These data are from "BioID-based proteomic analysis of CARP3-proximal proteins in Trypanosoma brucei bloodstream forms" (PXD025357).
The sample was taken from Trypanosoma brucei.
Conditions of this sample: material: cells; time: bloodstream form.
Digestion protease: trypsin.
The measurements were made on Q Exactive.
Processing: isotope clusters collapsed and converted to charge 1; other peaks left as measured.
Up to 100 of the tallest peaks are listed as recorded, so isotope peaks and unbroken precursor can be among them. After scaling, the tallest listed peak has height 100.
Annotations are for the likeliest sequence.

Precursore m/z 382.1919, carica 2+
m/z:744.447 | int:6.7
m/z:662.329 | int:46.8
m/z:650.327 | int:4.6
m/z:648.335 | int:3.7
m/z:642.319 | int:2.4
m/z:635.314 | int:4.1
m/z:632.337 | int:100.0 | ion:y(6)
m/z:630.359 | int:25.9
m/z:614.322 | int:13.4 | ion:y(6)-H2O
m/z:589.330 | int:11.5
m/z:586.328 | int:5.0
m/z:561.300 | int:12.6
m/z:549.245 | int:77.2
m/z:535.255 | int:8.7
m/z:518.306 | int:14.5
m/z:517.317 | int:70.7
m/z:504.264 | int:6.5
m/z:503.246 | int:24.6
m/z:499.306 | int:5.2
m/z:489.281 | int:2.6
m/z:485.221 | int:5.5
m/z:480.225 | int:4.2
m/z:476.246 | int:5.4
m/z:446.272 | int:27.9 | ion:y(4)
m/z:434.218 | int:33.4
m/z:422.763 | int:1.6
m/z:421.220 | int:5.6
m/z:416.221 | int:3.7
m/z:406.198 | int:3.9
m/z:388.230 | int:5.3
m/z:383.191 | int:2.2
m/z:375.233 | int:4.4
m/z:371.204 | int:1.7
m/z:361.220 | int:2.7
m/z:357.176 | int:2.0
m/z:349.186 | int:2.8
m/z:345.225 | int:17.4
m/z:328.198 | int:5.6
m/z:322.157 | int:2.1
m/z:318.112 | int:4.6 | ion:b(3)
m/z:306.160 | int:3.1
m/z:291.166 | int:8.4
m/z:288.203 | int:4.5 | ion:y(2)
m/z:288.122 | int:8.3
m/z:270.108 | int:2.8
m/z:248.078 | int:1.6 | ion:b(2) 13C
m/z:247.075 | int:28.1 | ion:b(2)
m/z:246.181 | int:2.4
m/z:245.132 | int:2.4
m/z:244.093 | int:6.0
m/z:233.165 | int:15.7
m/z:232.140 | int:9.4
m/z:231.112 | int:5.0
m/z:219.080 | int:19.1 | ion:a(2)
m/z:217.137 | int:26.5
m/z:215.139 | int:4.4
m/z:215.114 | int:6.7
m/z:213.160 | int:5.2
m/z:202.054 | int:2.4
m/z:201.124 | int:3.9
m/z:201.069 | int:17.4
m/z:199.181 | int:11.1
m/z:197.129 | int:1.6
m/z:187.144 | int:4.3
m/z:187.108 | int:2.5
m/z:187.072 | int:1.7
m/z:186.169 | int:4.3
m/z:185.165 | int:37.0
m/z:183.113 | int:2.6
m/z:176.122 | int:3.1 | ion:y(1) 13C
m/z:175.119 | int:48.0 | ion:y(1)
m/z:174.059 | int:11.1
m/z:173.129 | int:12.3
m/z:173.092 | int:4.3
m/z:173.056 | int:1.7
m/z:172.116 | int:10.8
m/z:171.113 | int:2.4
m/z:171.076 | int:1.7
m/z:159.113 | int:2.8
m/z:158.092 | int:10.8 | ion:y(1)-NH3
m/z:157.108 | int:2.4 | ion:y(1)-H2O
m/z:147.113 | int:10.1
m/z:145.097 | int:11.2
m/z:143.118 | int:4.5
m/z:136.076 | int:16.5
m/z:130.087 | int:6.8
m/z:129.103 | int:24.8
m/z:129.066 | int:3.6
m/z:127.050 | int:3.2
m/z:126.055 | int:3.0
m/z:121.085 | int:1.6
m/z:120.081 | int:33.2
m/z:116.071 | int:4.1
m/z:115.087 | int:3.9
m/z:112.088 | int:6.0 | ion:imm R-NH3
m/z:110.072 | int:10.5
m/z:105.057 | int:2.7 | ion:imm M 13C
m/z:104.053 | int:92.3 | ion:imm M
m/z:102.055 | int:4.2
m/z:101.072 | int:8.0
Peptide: MS(+27.99)ASAIR, probability 90%
Modified residues: formylation on S2
Molecular formula: C30H54N10O11S
Error: -0.2 ppm
Cleavages seen: 5 of 6
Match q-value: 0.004
From protein: Uncharacterized protein (Tb11.01.8770, Q380Y7)
Organism: Trypanosoma brucei
Stretches of unproven order: S4-A5